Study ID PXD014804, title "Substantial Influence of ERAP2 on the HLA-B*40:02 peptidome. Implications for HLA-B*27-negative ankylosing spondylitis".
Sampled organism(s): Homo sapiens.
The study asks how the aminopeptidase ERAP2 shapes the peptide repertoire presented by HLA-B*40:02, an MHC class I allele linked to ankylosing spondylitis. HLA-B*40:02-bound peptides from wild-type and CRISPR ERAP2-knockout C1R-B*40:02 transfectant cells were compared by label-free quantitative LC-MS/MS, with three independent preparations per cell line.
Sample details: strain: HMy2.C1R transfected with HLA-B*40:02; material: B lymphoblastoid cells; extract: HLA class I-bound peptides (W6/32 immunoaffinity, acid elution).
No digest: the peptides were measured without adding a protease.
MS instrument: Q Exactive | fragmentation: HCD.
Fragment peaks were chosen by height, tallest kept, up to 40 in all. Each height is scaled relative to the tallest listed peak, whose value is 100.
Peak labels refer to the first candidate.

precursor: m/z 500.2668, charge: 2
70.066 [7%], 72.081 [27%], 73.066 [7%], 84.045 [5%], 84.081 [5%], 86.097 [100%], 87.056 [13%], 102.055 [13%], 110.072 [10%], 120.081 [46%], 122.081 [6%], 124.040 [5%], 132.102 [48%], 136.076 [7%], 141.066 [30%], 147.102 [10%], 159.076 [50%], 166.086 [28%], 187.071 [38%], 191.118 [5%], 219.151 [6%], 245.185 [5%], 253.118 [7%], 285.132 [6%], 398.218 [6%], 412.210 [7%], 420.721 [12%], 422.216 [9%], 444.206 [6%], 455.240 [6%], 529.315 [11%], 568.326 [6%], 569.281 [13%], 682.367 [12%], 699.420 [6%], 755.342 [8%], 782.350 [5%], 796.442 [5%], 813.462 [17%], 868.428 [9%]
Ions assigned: {"132.10": "y1 +L", "245.19": "y2 +L", "529.32": "y4 +HF", "699.42": "y6 +GI", "813.46": "y7 +N", "187.07": "b2 +GE", "755.34": "b7", "868.43": "b8 +L", "796.44": "y7-NH3", "159.08": "a2", "285.13": "int(HF)", "398.22": "int(IHF)", "422.22": "int(NGIH)", "455.24": "int(GIHF)", "84.05": "immonium E-H2O", "86.10": "immonium L/I", "87.06": "immonium N", "102.06": "immonium E", "110.07": "immonium H", "120.08": "immonium F"}
Top candidate: GENGIHFLL - 0.99
Chemical formula: C46H70N12O13
Theoretical neutral mass: 998.5185 Da
Precursor error: +0.5 ppm
Share of listed intensity explained: 66%
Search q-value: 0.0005
Organism: Homo sapiens
Order not shown by the fragments: G1-E2, G4-I5, H6-F7